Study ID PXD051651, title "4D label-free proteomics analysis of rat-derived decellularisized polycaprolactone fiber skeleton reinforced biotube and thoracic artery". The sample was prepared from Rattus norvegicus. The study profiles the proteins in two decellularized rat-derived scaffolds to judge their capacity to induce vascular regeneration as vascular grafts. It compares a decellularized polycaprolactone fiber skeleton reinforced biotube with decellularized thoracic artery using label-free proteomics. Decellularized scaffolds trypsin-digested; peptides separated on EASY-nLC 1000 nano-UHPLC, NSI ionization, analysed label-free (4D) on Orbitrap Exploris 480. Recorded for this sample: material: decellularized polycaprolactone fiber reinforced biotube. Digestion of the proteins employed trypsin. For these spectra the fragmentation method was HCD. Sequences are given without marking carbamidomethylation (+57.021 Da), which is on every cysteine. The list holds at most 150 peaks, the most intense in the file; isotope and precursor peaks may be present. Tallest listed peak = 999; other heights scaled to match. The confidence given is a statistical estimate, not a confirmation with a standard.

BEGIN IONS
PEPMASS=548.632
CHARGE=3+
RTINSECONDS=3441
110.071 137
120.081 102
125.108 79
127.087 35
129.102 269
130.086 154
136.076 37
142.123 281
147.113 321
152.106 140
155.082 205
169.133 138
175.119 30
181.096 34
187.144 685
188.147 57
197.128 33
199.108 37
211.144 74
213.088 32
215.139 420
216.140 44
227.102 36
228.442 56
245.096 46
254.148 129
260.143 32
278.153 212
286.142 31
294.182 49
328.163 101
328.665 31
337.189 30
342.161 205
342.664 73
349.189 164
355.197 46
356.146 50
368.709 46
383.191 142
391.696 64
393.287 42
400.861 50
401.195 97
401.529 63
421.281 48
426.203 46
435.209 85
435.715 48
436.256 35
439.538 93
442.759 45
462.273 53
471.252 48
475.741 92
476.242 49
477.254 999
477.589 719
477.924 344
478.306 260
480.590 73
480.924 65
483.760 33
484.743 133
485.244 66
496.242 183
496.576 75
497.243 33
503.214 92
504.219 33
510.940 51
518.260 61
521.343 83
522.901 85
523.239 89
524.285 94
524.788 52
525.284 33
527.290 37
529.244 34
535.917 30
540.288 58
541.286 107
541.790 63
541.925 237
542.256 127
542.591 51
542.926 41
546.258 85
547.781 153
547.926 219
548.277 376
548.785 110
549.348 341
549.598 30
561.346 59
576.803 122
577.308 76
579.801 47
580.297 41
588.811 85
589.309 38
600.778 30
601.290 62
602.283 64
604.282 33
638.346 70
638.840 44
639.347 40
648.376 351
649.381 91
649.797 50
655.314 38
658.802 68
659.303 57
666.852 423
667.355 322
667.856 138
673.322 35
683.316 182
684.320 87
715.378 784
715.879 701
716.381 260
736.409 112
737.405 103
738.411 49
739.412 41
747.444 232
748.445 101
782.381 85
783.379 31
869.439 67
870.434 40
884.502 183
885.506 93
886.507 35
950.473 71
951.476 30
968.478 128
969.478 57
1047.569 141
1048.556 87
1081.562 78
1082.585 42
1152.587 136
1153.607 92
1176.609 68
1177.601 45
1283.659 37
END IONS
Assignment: LTPGVEYHVSVIAMK
Estimated confidence: confident
Theoretical neutral mass: 1642.8753 Da; Explained intensity: 55%; Bond coverage: 14 of 14; Measured neutral mass: 1642.874 Da; Order taken from the database: none
Fragment matches: 110.071 is imm. H; 129.102 is y1-H2O; 130.086 is y1-NH3; 136.076 is imm. Y; 147.113 is y1; 187.144 is a2; 188.147 is a2 M+1; 197.128 is b2-H2O; 215.139 is b2; 216.140 is b2 M+1; 254.148 is int PGV; 260.143 is y2-H2O; 278.153 is y2; 286.142 is int GVE; 294.182 is b3-H2O; 349.189 is y3; 355.197 is int TPGV; 383.191 is int PGVE; 442.759 is y8 2+; 462.273 is y4; 477.254 is y13 3+; 477.589 is y13 3+ M+1; 477.924 is y13 3+ M+2; 510.940 is y14 3+; 524.285 is y9 2+; 524.788 is y9 2+ M+1; 529.244 is int VEYH; 546.258 is int PGVEY; 561.346 is y5; 579.801 is y10-H2O 2+; 588.811 is y10 2+; 589.309 is y10 2+ M+1; 638.346 is y11 2+; 648.376 is y6; 649.381 is y6 M+1; 666.852 is y12 2+; 667.355 is y12 2+ M+1; 667.856 is y12 2+ M+2; 683.316 is int PGVEYH; 684.320 is int PGVEYH M+1; 715.378 is y13 2+; 715.879 is y13 2+ M+1; 716.381 is y13 2+ M+2; 747.444 is y7; 748.445 is y7 M+1; 884.502 is y8; 885.506 is y8 M+1; 886.507 is y8 M+2; 1047.569 is y9; 1176.609 is y10